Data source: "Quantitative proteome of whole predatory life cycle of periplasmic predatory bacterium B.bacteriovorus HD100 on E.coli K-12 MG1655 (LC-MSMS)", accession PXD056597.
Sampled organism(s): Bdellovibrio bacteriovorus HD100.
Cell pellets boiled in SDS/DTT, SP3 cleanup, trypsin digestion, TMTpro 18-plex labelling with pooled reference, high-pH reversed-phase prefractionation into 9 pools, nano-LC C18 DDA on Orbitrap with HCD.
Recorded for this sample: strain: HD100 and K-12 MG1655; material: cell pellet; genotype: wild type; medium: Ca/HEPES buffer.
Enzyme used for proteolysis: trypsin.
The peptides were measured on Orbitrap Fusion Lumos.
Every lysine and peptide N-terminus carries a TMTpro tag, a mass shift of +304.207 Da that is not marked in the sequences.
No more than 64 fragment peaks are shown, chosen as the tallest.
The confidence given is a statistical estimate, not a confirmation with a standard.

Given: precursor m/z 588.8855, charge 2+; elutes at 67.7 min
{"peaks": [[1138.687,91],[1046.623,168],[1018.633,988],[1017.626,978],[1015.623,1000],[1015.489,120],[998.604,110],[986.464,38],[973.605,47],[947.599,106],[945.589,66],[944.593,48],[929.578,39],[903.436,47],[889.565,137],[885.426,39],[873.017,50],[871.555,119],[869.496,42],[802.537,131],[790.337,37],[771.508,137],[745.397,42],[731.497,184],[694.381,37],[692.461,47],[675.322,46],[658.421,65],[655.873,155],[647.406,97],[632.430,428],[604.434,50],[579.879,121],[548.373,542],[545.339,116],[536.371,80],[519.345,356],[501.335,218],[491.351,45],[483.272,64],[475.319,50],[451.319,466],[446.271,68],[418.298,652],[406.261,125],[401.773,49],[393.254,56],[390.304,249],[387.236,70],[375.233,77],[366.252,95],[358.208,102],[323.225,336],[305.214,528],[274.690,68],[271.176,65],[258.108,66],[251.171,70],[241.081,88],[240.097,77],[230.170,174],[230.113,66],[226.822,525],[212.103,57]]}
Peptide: TLIVASIR
ID confidence: very strong, 99%
Modifications: only the fixed ones
Formula: C47[13C]7H98N12[15N]2O14
Precursor mass error: +0.2 ppm
Intensity explained: 27%
Taxon: Bdellovibrio bacteriovorus
Measured neutral mass: 1175.756 Da
Order not fixed by the main ion series: I7-R8
Fragment ions:
y2-NH3	271.18
intact tag	305.21
y3-NH3	358.21
y3	375.23
b1	406.26
y4	446.27
a2	491.35
b2-H2O	501.34
b2	519.35
y5	545.34
p-H2O++	579.88
a3	604.43
b3	632.43
y6	658.42
b4	731.50
y7	771.51
b5	802.54
b6-H2O	871.56
b6	889.57